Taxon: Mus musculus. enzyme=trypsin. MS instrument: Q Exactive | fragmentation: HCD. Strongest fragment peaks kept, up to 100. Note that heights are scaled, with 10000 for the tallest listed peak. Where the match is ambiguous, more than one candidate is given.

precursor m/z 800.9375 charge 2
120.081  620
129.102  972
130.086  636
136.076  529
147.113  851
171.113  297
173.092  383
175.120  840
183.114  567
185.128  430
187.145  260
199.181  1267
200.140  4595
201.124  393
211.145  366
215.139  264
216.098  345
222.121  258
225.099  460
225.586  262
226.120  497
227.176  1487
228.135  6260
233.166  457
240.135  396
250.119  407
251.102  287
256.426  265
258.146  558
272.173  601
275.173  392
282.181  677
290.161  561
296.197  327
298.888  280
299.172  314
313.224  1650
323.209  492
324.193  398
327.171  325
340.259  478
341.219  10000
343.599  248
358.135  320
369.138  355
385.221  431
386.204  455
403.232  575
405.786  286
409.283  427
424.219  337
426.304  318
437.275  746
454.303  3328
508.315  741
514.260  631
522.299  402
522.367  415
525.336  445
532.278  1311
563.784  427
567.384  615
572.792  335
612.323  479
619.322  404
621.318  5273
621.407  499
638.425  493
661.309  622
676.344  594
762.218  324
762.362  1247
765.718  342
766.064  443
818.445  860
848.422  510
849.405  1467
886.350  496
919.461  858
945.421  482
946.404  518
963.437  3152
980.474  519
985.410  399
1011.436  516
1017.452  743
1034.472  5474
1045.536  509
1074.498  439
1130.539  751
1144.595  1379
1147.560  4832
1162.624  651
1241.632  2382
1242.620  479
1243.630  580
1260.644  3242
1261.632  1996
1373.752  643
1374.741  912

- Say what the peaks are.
  147.113 y1, 275.173 y2, 403.232 y3, 532.278 y4, 661.309 y5, 762.362 y6, 849.405 y7, 963.437 y8, 1034.472 y9, 1147.560 y10, 1260.644 y11, 228.135 b2, 341.219 b3, 454.303 b4, 567.384 b5, 638.425 b6, 129.102 y1-H2O, 130.086 y1-NH3, 258.146 y2-NH3, 385.221 y3-H2O, 386.204 y3-NH3, 514.260 y4-H2O, 945.421 y8-H2O, 946.404 y8-NH3, 1017.452 y9-NH3, 1130.539 y10-NH3, 1242.620 y11-H2O, 1243.630 y11-NH3, 323.209 b3-H2O, 324.193 b3-NH3, 437.275 b4-NH3, 621.407 b6-NH3, 200.140 a2, 313.224 a3, 185.128 LA internal, 199.181 LL-CO internal, 227.176 LL internal, 299.172 LAN internal, 340.259 LLL internal

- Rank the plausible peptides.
  NLLLLANSTEEQQK (0.99)

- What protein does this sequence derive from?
  Rho-associated protein kinase 2 (Rock2, P70336), residues 1326 to 1339.

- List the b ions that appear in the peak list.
  b2, b3, b4, b5 and b6.